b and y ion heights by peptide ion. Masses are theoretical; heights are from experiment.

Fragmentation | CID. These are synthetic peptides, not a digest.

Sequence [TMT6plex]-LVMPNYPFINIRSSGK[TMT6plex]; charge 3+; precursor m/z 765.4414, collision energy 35
343.254:180 (b1)
376.276:40 (y1)
433.297:30 (y2)
438.777:10 (y6 2+)
442.323:260 (b2)
520.329:40 (y3)
552.340:10 (y8 2+)
573.363:230 (b3)
607.361:110 (y4)
625.875:20 (y9 2+)
674.401:150 (y10 2+)
755.933:40 (y11 2+)
784.459:70 (b5)
812.954:50 (y12 2+)
844.481:50 (b12 2+)
861.480:999 (y13 2+)
876.546:10 (y6)
927.001:440 (y14 2+)
931.513:20 (b14 2+)
947.522:120 (b6)
960.024:20 (b15 2+)
976.535:400 (y15 2+)
990.589:30 (y7)
1103.673:10 (y8)
1191.643:30 (b8)
1250.742:10 (y9)
1304.727:10 (b9)
1347.795:70 (y10)
1721.954:20 (y13)

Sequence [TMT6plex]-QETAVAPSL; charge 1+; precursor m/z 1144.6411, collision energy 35
358.229:20 (b1)
487.271:50 (b2)
588.319:80 (b3)
659.356:270 (b4)
758.425:589 (b5)
829.462:999 (b6)
926.514:20 (b7)
1013.547:50 (b8)

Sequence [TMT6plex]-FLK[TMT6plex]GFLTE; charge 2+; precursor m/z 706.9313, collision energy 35
249.108:20 (y2)
377.239:120 (b1)
452.805:130 (b4 2+)
462.274:20 (y6 2+)
490.323:70 (b2)
526.339:809 (b5 2+)
582.881:999 (b6 2+)
633.405:739 (b7 2+)
847.581:30 (b3)
904.602:20 (b4)
923.540:120 (y6)
1036.624:130 (y7)
1051.670:30 (b5)
1164.755:30 (b6)

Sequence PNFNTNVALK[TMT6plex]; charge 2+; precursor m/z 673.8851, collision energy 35
212.103:40 (b2)
359.171:120 (b3)
376.276:480 (y1)
473.214:130 (b4)
489.360:370 (y2)
494.803:20 (y7 2+)
560.397:999 (y3)
568.337:50 (y8 2+)
574.262:100 (b5)
625.359:70 (y9 2+)
659.465:380 (y4)
688.305:50 (b6)
773.508:330 (y5)
787.373:190 (b7)
858.410:90 (b8)
874.556:180 (y6)
971.495:170 (b9)
988.599:170 (y7)
1135.667:150 (y8)
1249.710:10 (y9)

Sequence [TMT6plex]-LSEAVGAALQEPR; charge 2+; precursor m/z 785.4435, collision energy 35
272.172:629 (y2)
343.254:310 (b1)
401.214:40 (y3)
430.286:230 (b2)
529.273:100 (y4)
559.329:699 (b3)
570.804:20 (y11 2+)
630.366:839 (b4)
642.357:170 (y5)
713.394:240 (y6)
729.434:719 (b5)
786.456:40 (b6)
841.453:999 (y8)
857.493:470 (b7)
928.530:609 (b8)
940.521:509 (y9)
1011.558:819 (y10)
1041.614:340 (b9)
1140.601:240 (y11)
1169.673:330 (b10)
1227.633:969 (y12)
1298.715:999 (b11)
1395.768:70 (b12)

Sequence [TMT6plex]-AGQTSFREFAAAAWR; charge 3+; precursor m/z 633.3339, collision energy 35
287.658:30 (y5 2+)
301.207:50 (b1)
358.229:10 (b2)
361.198:20 (y2)
432.235:40 (y3)
461.233:10 (y8 2+)
486.287:80 (b3)
489.272:140 (b7 2+)
503.272:90 (y4)
539.283:60 (y9 2+)
553.793:140 (b8 2+)
574.310:140 (y5)
587.335:60 (b4)
612.817:180 (y10 2+)
627.327:180 (b9 2+)
645.347:110 (y6)
656.333:90 (y11 2+)
662.846:90 (b10 2+)
674.367:110 (b5)
698.365:270 (b11 2+)
706.857:30 (y12 2+)
733.883:609 (b12 2+)
769.402:999 (b13 2+)
770.886:170 (y13 2+)
792.415:170 (y7)
799.397:170 (y14 2+)
821.435:80 (b6)
862.441:120 (b14 2+)
921.458:130 (y8)
1537.796:10 (b13)

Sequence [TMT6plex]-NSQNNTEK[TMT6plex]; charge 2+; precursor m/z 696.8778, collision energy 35
344.213:410 (b1)
360.708:20 (y4 2+)
376.276:999 (y1)
431.245:500 (b2)
481.759:20 (y6 2+)
505.318:200 (y2)
525.275:30 (y7 2+)
559.304:300 (b3)
606.366:410 (y3)
673.347:390 (b4)
720.409:230 (y4)
787.390:340 (b5)
834.452:480 (y5)
888.437:200 (b6)
962.510:320 (y6)
1017.480:939 (b7)
1049.542:629 (y7)

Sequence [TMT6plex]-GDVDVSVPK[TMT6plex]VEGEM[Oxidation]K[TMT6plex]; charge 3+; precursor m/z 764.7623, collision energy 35
402.219:400 (b2)
616.314:999 (b4)
678.400:200 (b9 2+)
696.402:799 (y8 2+)
709.375:200 (y4)
715.382:200 (b5)
727.935:400 (b10 2+)
745.936:200 (y9 2+)
792.456:599 (b11 2+)
802.414:200 (b6)
838.418:599 (y5)
885.488:400 (b13 2+)
901.483:400 (b7)
946.034:400 (y13 2+)
959.006:200 (b14 2+)

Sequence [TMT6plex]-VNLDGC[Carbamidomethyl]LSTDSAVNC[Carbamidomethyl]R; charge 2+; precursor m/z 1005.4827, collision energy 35
329.239:43 (b1)
443.282:130 (b2)
449.193:43 (y3)
556.366:87 (b3)
561.764:43 (y10 2+)
619.298:43 (y5)
670.290:43 (y12 2+)
671.393:999 (b4)
706.330:956 (y6)
728.414:43 (b5)
784.346:43 (y14 2+)
821.357:87 (y7)
888.445:174 (b6)
922.405:87 (y8)
1088.561:87 (b8)
1122.521:87 (y10)
1282.551:87 (y11)
1304.635:652 (b10)
1339.573:999 (y12)
1391.667:87 (b11)
1454.600:130 (y13)
1462.704:43 (b12)
1561.773:87 (b13)
1567.684:43 (y14)
1681.727:130 (y15)
1835.847:43 (b15)

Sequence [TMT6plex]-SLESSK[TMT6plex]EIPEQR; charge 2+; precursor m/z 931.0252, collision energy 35
303.178:330 (y2)
317.202:80 (b1)
430.286:70 (b2)
529.273:679 (y4)
545.829:60 (b6 2+)
559.329:230 (b3)
564.832:20 (y7 2+)
608.348:70 (y8 2+)
610.350:120 (b7 2+)
642.357:599 (y5)
646.361:80 (b4)
651.864:360 (y9 2+)
666.892:190 (b8 2+)
715.419:60 (b9 2+)
716.386:50 (y10 2+)
733.393:70 (b5)
771.400:110 (y6)
772.928:100 (y11 2+)
779.940:70 (b10 2+)
843.969:190 (b11 2+)
1090.651:140 (b6)
1128.657:100 (y7)
1215.689:110 (y8)
1219.693:809 (b7)
1302.721:320 (y9)
1332.777:999 (b8)
1429.830:10 (b9)
1431.764:100 (y10)
1544.848:30 (y11)
1558.873:769 (b10)
1686.931:230 (b11)